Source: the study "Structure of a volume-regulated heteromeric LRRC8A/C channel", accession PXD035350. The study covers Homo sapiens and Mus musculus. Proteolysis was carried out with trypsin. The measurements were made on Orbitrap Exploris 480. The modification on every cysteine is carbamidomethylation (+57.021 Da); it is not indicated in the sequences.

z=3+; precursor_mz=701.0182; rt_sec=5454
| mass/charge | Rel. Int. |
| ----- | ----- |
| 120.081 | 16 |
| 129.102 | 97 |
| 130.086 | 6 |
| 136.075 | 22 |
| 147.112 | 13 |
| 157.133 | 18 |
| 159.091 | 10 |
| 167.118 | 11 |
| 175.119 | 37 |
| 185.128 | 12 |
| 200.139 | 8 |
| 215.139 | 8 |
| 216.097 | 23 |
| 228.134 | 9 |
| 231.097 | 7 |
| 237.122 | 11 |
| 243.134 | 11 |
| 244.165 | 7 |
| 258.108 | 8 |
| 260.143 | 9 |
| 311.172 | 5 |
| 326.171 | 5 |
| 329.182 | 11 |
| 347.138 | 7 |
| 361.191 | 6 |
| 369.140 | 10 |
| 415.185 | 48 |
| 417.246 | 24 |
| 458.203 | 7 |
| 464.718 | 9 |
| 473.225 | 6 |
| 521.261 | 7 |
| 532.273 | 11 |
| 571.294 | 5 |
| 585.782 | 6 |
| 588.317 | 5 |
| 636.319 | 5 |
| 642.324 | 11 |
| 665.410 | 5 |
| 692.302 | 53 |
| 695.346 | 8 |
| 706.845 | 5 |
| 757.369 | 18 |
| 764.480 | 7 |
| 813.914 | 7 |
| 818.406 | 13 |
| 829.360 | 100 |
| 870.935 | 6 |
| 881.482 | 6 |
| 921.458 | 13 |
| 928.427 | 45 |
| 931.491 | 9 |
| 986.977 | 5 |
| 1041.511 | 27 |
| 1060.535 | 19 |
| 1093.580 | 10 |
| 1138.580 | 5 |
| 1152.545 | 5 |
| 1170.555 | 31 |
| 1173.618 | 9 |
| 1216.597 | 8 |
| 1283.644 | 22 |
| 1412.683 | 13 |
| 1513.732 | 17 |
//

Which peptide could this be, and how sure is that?
* KMTNLTELELVHCDLER, probability 0.99

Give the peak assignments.
y1 = 175.119 | internal NL-28 = 200.139 | internal LT = 215.139 | internal TN = 216.097 | internal NL = 228.134 | internal TE = 231.097 | internal EL = 243.134 | b2 = 260.143 | internal TNL-18 = 311.172 | internal TNL = 329.182 | internal MTN = 347.138 | b3 = 361.191 | y6^2 = 415.185 | y3 = 417.246 | b4-17 = 458.203 | y7^2 = 464.718 | internal TELE = 473.225 | y8^2 = 521.261 | y4 = 532.273 | b5-17 = 571.294 | y9^2 = 585.782 | b5 = 588.317 | y10^2 = 642.324 | y5 = 692.302 | prec-17^3 = 695.346 | y11^2 = 706.845 | y12^2 = 757.369 | y13^2 = 813.914 | b7 = 818.406 | y6 = 829.360 | y14^2 = 870.935 | y15^2 = 921.458 | y7 = 928.427 | b8 = 931.491 | y16^2 = 986.977 | y8 = 1041.511 | b9 = 1060.535 | y9-18 = 1152.545 | y9 = 1170.555 | b10 = 1173.618 | y10 = 1283.644 | y11 = 1412.683 | y12 = 1513.732

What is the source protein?
Volume-regulated anion channel subunit LRRC8C (LRRC8C, Q8TDW0, Homo sapiens), residues 587 to 603; number of other genes with the same peptide: 1.

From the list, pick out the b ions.
b2, b3, b5, b7, b8, b9 and b10.